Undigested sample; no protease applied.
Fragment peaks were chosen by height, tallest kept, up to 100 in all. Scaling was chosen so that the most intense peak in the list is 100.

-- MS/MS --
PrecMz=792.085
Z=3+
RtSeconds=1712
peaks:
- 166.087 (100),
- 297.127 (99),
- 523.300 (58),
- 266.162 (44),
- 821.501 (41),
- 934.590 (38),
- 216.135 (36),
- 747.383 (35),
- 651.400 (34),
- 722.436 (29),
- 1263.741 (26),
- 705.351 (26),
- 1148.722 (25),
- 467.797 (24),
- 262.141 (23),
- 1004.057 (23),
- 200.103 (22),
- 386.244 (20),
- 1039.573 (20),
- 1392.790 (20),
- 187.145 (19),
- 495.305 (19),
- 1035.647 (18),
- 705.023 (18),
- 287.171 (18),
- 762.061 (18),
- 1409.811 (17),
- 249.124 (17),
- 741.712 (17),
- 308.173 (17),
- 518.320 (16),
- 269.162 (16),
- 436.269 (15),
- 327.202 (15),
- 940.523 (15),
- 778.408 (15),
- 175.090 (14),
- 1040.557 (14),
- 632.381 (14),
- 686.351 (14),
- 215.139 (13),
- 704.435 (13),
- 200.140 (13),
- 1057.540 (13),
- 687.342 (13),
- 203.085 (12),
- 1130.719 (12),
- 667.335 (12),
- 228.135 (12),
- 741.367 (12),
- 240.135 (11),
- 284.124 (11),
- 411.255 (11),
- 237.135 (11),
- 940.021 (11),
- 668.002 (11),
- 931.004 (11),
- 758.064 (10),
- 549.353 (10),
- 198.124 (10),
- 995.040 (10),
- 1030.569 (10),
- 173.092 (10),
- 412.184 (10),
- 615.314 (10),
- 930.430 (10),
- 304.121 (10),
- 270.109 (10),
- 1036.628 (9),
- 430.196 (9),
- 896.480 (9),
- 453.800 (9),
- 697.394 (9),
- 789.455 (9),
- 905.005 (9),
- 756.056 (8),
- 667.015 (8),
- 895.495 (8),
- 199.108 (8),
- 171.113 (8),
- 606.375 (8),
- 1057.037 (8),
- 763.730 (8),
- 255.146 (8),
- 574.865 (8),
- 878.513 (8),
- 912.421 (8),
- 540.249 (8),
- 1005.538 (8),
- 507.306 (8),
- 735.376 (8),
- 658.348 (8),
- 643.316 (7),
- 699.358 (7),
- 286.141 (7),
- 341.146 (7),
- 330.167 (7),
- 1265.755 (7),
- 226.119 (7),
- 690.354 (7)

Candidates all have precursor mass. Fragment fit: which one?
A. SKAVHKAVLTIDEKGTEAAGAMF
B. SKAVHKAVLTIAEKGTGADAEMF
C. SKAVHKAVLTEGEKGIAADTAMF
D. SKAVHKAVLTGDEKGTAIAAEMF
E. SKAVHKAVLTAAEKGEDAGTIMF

A, sequence SKAVHKAVLTIDEKGTEAAGAMF. The b and y ions that match come to 23 for A, 17 for B, 16 for C, 15 for D and 15 for E.

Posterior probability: 0.99
Fragment annotation: y(1) (166.09), y(2) (297.13), b(5) (523.30), int HK (266.16), b(8) (821.50), b(9) (934.59), b(2) (216.14), b(6) (651.40), b(7) (722.44), b(12) (1263.74), b(11) (1148.72), b(9)^2 (467.80), b(20)^2 (1004.06), int AAG (200.10), b(4) (386.24), b(21)^2 (1039.57), b(13) (1392.79), int LT-CO (187.15), a(5) (495.31), b(10) (1035.65), b(3) (287.17), int AVH (308.17), b(10)^2 (518.32), b(3)-H2O (269.16), int KAVH (436.27), b(18)^2 isotope (940.52), int AM-CO (175.09), b(12)^2 (632.38), int LT (215.14), int KA (200.14), int AM (203.09), b(11)-H2O (1130.72), b(8)^2 (411.26), int VH (237.14), b(18)^2 (940.02), b(18)-H2O^2 (931.00), b(2)-H2O (198.12), b(20)-H2O^2 (995.04), b(21)-H2O^2 (1030.57), int DEKG (430.20), b(15)^2 (789.46), b(17)-H2O^2 (895.50), b(2)-NH3 (199.11), int AV (171.11), b(11)^2 (574.87), int TID (330.17)